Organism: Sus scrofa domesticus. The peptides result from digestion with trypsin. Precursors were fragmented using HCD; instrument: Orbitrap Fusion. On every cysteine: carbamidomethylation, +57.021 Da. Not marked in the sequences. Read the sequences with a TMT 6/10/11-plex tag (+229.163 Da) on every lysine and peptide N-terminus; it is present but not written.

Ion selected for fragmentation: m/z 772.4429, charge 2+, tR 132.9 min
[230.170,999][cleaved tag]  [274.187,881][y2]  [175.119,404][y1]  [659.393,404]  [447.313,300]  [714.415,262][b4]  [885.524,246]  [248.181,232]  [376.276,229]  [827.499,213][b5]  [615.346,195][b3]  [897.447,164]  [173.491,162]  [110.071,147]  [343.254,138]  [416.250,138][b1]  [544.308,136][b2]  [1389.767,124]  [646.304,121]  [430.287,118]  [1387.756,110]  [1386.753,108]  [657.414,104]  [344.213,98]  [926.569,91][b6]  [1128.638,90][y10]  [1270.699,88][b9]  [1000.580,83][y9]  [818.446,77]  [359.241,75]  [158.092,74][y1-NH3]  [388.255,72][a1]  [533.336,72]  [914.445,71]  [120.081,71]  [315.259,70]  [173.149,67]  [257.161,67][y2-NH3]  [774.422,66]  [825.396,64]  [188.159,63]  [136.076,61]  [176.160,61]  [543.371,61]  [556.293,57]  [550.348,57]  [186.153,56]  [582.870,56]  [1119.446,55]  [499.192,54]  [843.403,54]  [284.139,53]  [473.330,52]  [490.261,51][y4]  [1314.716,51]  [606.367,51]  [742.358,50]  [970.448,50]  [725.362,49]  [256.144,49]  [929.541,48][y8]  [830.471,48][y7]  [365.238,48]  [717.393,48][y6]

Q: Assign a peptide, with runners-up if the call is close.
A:
#1 WQAVLVQTDVR [0.99]
Apparently also in the isolation window: LSLNIDPDAK [z=2] - y1 376.276, b2 430.287, y2 447.313, b3 543.371, b4 657.414, y4 659.393, y5 774.422, b6 885.524